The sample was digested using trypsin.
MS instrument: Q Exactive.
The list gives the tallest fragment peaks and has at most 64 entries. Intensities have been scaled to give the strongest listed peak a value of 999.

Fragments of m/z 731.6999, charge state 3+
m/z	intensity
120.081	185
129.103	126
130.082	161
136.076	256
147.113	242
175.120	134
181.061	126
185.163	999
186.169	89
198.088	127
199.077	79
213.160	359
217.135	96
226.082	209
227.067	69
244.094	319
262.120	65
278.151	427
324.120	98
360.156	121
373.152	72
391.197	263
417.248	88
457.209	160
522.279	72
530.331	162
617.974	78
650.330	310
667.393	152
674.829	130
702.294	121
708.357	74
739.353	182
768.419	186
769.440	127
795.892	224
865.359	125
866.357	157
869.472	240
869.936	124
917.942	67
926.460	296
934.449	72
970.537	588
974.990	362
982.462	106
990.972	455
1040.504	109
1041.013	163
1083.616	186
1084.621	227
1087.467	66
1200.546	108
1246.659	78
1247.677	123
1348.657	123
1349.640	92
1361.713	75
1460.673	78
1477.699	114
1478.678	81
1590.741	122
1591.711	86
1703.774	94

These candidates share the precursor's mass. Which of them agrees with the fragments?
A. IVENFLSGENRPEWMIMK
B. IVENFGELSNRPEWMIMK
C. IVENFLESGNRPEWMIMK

The answer is C, IVENFLESGNRPEWMIMK. b and y ions matched in the spectrum: 12 for A, 10 for B and 14 for C.

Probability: 99%
Annotation: {"120.08": "imm. F", "129.10": "y1-H2O", "147.11": "y1", "185.16": "a2", "186.17": "a2 isotope", "213.16": "b2", "278.15": "y2", "522.28": "y4", "617.97": "y15+++", "674.83": "y11++", "708.36": "y5", "739.35": "y12++", "795.89": "y13++", "917.94": "y15-NH3++", "926.46": "y15++", "934.45": "y7", "982.46": "y16-NH3++", "990.97": "y16++", "1040.50": "y17++", "1041.01": "y17++ isotope", "1348.66": "y11", "1460.67": "y12-NH3", "1477.70": "y12"}